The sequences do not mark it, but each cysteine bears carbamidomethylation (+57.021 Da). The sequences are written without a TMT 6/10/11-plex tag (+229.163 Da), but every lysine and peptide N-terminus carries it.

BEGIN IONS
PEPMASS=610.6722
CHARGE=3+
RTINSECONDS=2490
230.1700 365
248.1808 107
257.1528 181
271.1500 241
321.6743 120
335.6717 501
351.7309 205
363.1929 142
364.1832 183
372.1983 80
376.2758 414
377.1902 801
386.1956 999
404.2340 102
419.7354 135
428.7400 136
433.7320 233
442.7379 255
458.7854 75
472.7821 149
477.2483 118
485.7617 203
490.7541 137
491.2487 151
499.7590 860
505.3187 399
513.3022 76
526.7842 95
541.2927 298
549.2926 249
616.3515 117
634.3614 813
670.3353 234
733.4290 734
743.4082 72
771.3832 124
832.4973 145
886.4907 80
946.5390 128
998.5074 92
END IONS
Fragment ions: 376.2758 (y1), 505.3187 (y2), 634.3614 (y3), 733.4290 (y4), 832.4973 (y5), 946.5390 (y6), 404.2340 (b2), 541.2927 (b3), 271.1500 (b3++), 670.3353 (b4), 335.6717 (b4++), 771.3832 (b5), 386.1956 (b5++), 442.7379 (b6++), 998.5074 (b7), 499.7590 (b7++), 549.2926 (b8++), 616.3515 (y3-H2O), 377.1902 (b5-H2O++), 433.7320 (b6-H2O++), 490.7541 (b7-H2O++), 491.2487 (b7-NH3++), 513.3022 (a3), 230.1700 (whole tag)
First choice: SSHETLNVVEEK
Reliability: very strong, 99%
Formula: C73[13C]8H134N18[15N]2O27
Calculated mass: 1828.9936 Da
Intensity explained: 80%
Cleavages seen: 10 of 11
Protein: Band 4.1-like protein 2 (Epb41l2, O70318)
Precursor neutral mass: 1828.995 Da
Residues whose order the peaks leave open: S1-S2

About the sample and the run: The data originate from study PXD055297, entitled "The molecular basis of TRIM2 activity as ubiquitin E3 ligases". The study's record names Homo sapiens and Mus musculus. Experimental condition: method: TMT isobaric labelling, high pH reversed-phase fractionation, nanoLC-MS/MS DDA; fraction: fraction 7. Protease for the digest: trypsin. The peptide ions were fragmented by HCD.